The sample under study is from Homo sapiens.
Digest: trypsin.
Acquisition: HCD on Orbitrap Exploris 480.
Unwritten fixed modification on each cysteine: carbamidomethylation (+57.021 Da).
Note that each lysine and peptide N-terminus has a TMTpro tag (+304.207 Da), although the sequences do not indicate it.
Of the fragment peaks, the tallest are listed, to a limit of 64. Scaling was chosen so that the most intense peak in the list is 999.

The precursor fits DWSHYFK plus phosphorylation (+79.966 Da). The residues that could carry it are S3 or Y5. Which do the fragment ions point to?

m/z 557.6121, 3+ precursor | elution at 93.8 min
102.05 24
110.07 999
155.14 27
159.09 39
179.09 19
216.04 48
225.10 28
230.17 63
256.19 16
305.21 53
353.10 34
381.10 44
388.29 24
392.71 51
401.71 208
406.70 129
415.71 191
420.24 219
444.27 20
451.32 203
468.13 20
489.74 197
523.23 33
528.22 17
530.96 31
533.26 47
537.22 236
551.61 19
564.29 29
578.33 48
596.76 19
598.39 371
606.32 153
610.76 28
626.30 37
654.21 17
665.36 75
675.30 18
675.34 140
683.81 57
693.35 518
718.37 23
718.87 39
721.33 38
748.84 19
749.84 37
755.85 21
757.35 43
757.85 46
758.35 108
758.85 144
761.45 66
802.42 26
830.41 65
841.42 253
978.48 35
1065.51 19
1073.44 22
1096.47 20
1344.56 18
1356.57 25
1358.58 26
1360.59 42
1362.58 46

Site assignment: Y5 (DWSHY(ph)FK). When tested against y4++ at 489.74, b3 at 693.35 and y3 at 841.42, the placement at Y5 holds and the placement at S3 does not.

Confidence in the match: near certain, 99%
Ion assignments: 110.07 (imm. H), 159.09 (imm. W), 216.04 (imm. Y(ph)), 225.10 (internal-SH), 305.21 (cleaved tag), 353.10 (internal-HY(ph)-CO), 381.10 (internal-HY(ph)), 406.70 (b4-H2O++), 415.71 (b4++), 420.24 (b1), 451.32 (y1), 468.13 (internal-SHY(ph)), 489.74 (y4++), 528.22 (b5-H2O++), 533.26 (y5++), 537.22 (b5++), 551.61 (precursor-H2O+++), 578.33 (a2), 598.39 (y2), 606.32 (b2), 610.76 (b6++), 626.30 (y6++), 654.21 (internal-WSHY(ph)), 665.36 (a3), 675.34 (b3-H2O), 693.35 (b3), 802.42 (a4), 830.41 (b4), 841.42 (y3), 978.48 (y4), 1065.51 (y5), 1073.44 (b5)